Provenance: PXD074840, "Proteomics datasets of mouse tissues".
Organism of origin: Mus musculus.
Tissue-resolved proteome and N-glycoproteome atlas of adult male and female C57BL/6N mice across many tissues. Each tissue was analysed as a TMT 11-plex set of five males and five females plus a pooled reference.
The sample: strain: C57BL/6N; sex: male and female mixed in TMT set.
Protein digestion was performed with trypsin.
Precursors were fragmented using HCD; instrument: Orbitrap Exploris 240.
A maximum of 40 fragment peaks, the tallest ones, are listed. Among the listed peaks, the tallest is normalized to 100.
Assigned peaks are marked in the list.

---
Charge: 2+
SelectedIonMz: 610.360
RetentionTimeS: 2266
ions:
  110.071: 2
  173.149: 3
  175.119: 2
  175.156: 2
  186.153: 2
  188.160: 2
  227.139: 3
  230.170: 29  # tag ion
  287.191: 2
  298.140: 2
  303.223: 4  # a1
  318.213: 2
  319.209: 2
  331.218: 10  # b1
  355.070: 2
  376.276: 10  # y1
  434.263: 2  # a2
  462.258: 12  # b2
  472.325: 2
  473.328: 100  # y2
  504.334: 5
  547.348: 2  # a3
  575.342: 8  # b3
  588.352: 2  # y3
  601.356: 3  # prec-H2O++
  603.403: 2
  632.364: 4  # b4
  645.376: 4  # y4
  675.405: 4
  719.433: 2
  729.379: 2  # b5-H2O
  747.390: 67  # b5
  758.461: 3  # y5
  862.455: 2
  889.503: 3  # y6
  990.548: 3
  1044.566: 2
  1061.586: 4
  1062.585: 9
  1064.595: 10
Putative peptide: [TMT6plex]-TMLGDPK[TMT6plex]
ID confidence: near certain
Modifications: a TMT 6/10/11-plex tag on the N-terminus and a TMT 6/10/11-plex tag on K7
Formula: C48[13C]8H96N10[15N]2O15S
Calculated monoisotopic mass: 1218.7048 Da
Cleavages seen: 6 of 6
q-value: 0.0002
Protein match: Glutathione hydrolase 1 proenzyme (Ggt1, Q60928)
Protein's organism: Mus musculus
Neutral mass: 1218.705 Da
Order taken from the database: none